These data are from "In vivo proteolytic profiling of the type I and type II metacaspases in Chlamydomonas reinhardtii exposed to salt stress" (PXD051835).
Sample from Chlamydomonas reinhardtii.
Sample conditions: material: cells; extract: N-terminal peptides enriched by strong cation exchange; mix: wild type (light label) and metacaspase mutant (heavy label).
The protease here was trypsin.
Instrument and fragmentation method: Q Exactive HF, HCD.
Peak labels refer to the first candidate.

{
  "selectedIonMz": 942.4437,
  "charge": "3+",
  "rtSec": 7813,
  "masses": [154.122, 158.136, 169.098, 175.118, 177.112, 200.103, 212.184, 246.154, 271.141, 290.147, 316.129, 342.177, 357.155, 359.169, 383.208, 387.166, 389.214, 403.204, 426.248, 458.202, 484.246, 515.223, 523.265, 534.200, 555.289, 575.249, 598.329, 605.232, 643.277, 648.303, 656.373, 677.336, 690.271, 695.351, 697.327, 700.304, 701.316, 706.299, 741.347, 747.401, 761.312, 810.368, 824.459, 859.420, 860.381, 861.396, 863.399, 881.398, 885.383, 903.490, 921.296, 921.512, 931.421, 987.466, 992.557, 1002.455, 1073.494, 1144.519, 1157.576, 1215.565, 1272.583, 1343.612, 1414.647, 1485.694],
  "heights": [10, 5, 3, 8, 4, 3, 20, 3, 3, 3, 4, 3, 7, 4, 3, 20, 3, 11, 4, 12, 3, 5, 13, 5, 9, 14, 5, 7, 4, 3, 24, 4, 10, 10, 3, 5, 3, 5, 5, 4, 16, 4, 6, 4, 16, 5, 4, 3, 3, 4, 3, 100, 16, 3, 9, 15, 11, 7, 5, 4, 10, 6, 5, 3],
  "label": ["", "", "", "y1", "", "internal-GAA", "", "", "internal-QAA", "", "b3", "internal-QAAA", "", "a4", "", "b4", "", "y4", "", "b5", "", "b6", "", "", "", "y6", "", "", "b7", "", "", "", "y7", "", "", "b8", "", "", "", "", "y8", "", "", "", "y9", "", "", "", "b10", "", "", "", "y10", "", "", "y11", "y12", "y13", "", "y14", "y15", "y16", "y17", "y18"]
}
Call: [Gln->pyro-Glu]-QFGAAGQGQGQGQAAAAAGAAAAAVADGDGNGR (99%)
Chemical formula: C114H177N41O44 | Monoisotopic mass: 2824.2873 Da | Error: +7.8 ppm | Explained intensity: 41% | Cleavages seen: 22 of 32 | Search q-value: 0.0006 | Protein: Derlin (CHLRE_15g636400v5, A0A2K3CWI3) | Location: 235-267 | Protein's organism: Chlamydomonas reinhardtii | Order not shown by the fragments: Q1-G3, Q9-G10, Q11-A15, G28-D29, G30-G32